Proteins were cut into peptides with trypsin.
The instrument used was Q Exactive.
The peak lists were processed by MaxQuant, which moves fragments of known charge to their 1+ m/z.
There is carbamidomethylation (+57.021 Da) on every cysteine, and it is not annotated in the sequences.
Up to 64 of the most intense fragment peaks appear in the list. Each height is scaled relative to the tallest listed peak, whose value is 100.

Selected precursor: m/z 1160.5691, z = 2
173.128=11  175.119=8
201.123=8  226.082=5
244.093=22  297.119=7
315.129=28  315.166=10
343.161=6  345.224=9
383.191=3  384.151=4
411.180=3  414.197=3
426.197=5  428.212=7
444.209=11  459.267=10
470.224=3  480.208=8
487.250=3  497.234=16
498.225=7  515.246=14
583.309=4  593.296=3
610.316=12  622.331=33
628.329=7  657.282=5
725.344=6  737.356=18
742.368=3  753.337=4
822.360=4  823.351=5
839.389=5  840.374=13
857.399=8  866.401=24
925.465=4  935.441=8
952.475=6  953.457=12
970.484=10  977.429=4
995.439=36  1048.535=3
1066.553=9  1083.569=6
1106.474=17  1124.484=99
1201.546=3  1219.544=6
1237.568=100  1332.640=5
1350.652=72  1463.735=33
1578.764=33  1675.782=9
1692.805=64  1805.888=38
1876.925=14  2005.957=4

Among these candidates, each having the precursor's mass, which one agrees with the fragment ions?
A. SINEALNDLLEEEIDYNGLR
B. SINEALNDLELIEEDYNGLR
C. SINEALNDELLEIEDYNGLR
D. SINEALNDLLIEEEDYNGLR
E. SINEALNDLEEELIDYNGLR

D: SINEALNDLLIEEEDYNGLR.

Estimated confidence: 99%
Identified fragments: 173.128: a2; 175.119: y1; 201.123: b2; 226.082: internal NE-H2O; 244.093: internal NE; 297.119: internal NEA-H2O; 315.129: internal NEA; 315.166: b3; 343.161: internal LND; 345.224: y3; 414.197: internal ALND; 426.197: b4-H2O; 428.212: internal INEA; 444.209: b4; 459.267: y4; 487.250: a5; 497.234: b5-H2O; 515.246: b5; 610.316: b6-H2O; 622.331: y5; 628.329: b6; 725.344: b7-NH3; 737.356: y6; 742.368: b7; 839.389: b8-H2O; 840.374: b8-NH3; 857.399: b8; 866.401: y7; 952.475: b9-H2O; 953.457: b9-NH3; 970.484: b9; 977.429: y8-H2O; 995.439: y8; 1083.569: b10; 1106.474: y9-H2O; 1124.484: y9; 1237.568: y10; 1332.640: y11-H2O; 1350.652: y11; 1463.735: y12; 1578.764: y13; 1675.782: y14-NH3; 1692.805: y14; 1805.888: y15; 1876.925: y16; 2005.957: y17